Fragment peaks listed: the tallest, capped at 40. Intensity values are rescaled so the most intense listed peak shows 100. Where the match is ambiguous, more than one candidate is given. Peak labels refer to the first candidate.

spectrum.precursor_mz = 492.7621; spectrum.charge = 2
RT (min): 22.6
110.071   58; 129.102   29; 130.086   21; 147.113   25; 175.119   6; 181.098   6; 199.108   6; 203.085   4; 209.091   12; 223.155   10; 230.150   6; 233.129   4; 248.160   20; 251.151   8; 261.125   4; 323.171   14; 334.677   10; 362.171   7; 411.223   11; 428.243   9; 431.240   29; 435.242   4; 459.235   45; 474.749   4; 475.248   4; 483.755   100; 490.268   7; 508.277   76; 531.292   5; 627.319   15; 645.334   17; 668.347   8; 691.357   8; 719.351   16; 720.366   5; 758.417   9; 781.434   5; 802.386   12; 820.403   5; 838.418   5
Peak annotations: [(147.113, "y1"), (248.160, "y2"), (411.223, "y3"), (508.277, "y4"), (645.334, "y5"), (323.171, "y5 2+"), (758.417, "y6"), (428.243, "y7 2+"), (129.102, "y1-H2O"), (130.086, "y1-NH3"), (230.150, "y2-H2O"), (490.268, "y4-H2O"), (627.319, "y5-H2O"), (209.091, "b2-H2O"), (459.235, "b4-H2O"), (719.351, "b6-H2O"), (820.403, "b7-H2O"), (199.108, "a2"), (483.755, "precursor-H2O 2+"), (223.155, "internal IH-CO"), (233.129, "internal PY-CO"), (251.151, "internal IH"), (261.125, "internal PY"), (362.171, "internal PYT"), (110.071, "immonium H")]
Rank 1: EPIHPYTK 0.99
Molecular formula: C46H69N11O13; Precursor mass error: +2.0 ppm; Bonds covered: 7 of 7; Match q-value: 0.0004; Observed mass: 983.510 Da

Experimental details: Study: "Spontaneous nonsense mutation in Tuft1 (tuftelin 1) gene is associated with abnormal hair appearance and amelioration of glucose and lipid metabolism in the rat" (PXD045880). Organism of origin: Rattus norvegicus. Sample conditions: strain: BXH6 recombinant inbred; material: liver; genotype: Tuft1 nonsense mutant. Digest: trypsin. How were the spectra acquired? On Orbitrap Exploris 480, using HCD.